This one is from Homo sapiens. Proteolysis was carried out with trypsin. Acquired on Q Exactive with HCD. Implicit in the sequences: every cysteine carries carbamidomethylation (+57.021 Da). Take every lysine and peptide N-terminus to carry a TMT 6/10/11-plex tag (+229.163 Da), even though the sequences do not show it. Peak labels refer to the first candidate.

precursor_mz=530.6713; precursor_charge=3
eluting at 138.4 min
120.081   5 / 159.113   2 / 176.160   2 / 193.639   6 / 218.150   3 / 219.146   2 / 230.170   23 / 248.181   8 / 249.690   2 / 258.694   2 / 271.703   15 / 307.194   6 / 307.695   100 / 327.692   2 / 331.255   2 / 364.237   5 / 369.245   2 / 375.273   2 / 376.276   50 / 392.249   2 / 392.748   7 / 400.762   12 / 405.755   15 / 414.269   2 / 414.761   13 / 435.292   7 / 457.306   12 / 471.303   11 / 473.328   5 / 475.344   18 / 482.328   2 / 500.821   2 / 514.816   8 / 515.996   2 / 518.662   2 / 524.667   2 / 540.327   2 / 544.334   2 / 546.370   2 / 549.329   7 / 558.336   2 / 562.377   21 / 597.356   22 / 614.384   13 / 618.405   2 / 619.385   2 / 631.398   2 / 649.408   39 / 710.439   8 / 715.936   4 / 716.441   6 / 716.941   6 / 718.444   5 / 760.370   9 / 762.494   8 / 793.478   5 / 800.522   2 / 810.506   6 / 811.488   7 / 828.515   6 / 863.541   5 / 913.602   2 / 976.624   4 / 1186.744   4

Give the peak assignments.
y1 +K at 376.276, y2 +V at 475.344, y3 +S at 562.377, y4 +S at 649.408, y5 +L at 762.494, y6 +T at 863.541, y7 +I at 976.624, b1++ +R at 193.639, b3 +ID at 614.384, b3++ at 307.695, b4++ +I at 364.237, b5 +T at 828.515, b5++ at 414.761, b6++ +L at 471.303, b7++ +S at 514.816, b8++ +S at 558.336, y4-H2O at 631.398, b2-NH3 at 482.328, b3-NH3 at 597.356, b4-NH3 at 710.439, b5-H2O at 810.506, b5-NH3 at 811.488, b5-H2O++ at 405.755, b8-H2O++ at 549.329, a5 at 800.522, parent-H2O+++ at 524.667, intact tag at 230.170

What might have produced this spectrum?
RIDITLSSVK (99%)

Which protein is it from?
Galectin-3-binding protein (LGALS3BP, Q08380), residues 216 to 225.

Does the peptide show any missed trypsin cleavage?
Uncut after R1; total 1.